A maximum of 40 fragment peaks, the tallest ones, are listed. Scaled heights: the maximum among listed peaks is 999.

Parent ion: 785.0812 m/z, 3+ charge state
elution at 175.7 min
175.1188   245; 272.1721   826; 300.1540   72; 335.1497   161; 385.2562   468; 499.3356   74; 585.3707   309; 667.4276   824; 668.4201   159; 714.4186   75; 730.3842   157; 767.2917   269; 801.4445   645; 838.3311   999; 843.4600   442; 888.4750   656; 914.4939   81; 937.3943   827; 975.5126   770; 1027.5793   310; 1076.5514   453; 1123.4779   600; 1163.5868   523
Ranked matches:
#1 IMKDELILAYSTSSSETVLPR (confidence 99%)
Modified residues: none
Chemical formula: C103H173N25O35S
Monoisotopic mass: 2352.2247 Da
Intensity explained: 59%
Cleavages seen: 13 of 20
From protein: Probable proton/glutamate-aspartate symporter (gltP, Q88RJ2)
Position in protein: 265-285
Organism: Pseudomonas putida
Order not fixed by the main ion series: I1-L6, L8-A9, T17-V18
Assigned peaks: 175.1188 is y1+, 272.1721 is y2+, 385.2562 is y3+, 585.3707 is y5+, 714.4186 is y6+, 730.3842 is b6+, 801.4445 is y7+, 843.4600 is b7+, 888.4750 is y8+, 975.5126 is y9+, 1027.5793 is b9+, 1076.5514 is y10+, 1163.5868 is y11+

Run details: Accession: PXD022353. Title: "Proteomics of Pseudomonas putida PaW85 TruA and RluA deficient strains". In terms of species, the sample is from Pseudomonas putida KT2440. Sample details: strain: PaW85 (KT2440 isogenic); material: whole cells; genotype: wild type; medium: M9 glucose + casamino acids; time: mid-log phase. Proteolysis: trypsin. Acquisition was done on LTQ Orbitrap XL.